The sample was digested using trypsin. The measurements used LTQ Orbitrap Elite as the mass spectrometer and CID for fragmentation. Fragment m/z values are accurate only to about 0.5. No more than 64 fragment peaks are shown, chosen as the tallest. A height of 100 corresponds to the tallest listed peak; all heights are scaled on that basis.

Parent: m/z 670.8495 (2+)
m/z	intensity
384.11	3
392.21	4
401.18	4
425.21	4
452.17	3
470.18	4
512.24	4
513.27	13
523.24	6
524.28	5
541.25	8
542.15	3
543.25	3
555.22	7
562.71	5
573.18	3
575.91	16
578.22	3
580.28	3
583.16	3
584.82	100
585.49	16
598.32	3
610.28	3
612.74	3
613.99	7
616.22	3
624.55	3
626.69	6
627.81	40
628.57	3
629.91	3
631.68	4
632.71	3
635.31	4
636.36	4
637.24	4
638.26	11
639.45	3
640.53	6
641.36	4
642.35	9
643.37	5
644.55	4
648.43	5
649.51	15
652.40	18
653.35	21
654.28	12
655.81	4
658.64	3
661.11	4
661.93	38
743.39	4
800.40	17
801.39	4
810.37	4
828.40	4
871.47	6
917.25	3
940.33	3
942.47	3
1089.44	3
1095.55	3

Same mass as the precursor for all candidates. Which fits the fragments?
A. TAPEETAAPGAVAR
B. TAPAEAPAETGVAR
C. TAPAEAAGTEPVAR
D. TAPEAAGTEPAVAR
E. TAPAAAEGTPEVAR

D

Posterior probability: 99%
Peak annotations: 513.27 (y5), 642.35 (y6), 743.39 (y7), 800.40 (y8), 871.47 (y9), 942.47 (y10), 584.82 (y12++), 470.18 (b5), 541.25 (b6), 598.32 (b7), 828.40 (b9), 1095.55 (b12), 575.91 (y12-H2O++), 452.17 (b5-H2O), 523.24 (b6-H2O), 580.28 (b7-H2O), 810.37 (b9-H2O), 661.93 (precursor-H2O++), 542.15 (b6 isotope), 801.39 (y8 isotope)